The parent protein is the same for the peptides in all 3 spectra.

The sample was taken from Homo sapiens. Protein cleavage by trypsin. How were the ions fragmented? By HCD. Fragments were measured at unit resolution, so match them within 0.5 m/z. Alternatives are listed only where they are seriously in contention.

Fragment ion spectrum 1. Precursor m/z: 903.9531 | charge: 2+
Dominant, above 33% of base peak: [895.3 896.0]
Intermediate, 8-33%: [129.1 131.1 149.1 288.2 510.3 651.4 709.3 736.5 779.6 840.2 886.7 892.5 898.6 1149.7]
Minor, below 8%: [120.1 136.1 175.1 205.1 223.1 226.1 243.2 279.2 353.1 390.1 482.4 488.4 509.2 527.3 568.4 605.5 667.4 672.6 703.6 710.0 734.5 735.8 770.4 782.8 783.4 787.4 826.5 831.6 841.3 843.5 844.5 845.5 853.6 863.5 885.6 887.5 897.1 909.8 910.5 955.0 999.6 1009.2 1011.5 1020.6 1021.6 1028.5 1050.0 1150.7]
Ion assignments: y1 +R 175.1, y2 +L 288.2, y4 +AE 488.4, y5 +Y 651.4, y6 +K 779.6, y7 +L 892.5, y8 +Q 1020.6, y9 +E 1149.7, y11 2+ +HM 709.3, y13 2+ +NF 840.2, b2 +QN 243.2, b3 +F 390.1, b4 +H 527.3, b6 +ME 787.4, b8 +QL 1028.5, b2-NH3 226.1, b4-H2O 509.2, b4-NH3 510.3, b6-NH3 770.4, b7-NH3 898.6, b8-NH3 1011.5, parent-H2O 2+ 895.3, Imm-F 120.1, Imm-Y 136.1, y9 isotope 1150.7
Putative peptide: QNFHMEQLKYAELR (99%)

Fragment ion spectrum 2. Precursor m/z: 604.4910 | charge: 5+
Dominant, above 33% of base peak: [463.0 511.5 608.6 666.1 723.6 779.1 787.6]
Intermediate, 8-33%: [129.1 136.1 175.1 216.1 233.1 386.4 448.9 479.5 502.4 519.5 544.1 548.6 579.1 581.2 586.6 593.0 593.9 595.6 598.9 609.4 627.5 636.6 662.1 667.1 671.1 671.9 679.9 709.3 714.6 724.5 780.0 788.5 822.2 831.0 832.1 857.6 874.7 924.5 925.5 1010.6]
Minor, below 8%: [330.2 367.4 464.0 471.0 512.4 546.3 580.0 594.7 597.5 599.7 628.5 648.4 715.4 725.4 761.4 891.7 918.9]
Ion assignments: y1 +R 175.1, y4 +PVM 502.4, y6 2+ +LR 386.4, y7 2+ +W 479.5, y9 2+ +EE 608.6, y10 2+ +D 666.1, y13 2+ +SQD 831.0, y14 2+ +S 874.7, b2 +SK 216.1, b6 648.4, b7 +I 761.4, b8 +Y 924.5, b8 2+ 463.0, b10 2+ +PY 593.0, b11 2+ +S 636.6, b12 2+ +S 679.9, b13 2+ +S 723.6, b12-H2O 2+ 671.1, b9 2+ or b5 511.5, y12 2+ or b14 2+ 787.6, Imm-Y 136.1, b8 isotope 925.5
Putative peptide: SKASHHIYPYSSSQDDEEWLRPVMR (99%)

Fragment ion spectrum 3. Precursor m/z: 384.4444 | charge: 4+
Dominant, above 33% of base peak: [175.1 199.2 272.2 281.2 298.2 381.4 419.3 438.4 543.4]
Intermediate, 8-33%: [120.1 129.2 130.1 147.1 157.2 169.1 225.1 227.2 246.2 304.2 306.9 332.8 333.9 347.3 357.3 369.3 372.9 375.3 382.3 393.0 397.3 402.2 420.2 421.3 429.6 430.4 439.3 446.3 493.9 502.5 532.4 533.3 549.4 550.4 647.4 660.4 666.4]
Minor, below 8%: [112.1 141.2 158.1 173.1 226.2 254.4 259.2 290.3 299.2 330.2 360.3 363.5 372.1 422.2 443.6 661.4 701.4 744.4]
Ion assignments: y1 +R 175.1, y2 +D 290.3, y3 +M 421.3, y5 2+ +SR 332.8, y6 2+ +P 381.4, y7 2+ +N 438.4, y8 2+ +Q 502.5, b2 +RF 304.2, b3 +D 419.3, b4 +L 532.4, b5 +Q 660.4, y1-H2O 157.2, y2-H2O 272.2, y5-NH3 647.4, y6-NH3 744.4, b3-NH3 402.2, a1 129.2, Imm-F 120.1, b3 isotope 420.2, y3 isotope 422.2, b4 isotope 533.3, b5 isotope 661.4
Putative peptide: RFDLQNPSRMDR (99%)

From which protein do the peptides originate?
SWI/SNF complex subunit SMARCC1 (SMARCC1, Q92922).

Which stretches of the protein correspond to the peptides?
RFDLQNPSRMDR (136-147), SKASHHIYPYSSSQDDEEWLRPVMR (200-224), QNFHMEQLKYAELR (940-953).

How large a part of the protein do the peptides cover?
51 of 1105 residues covered (5%).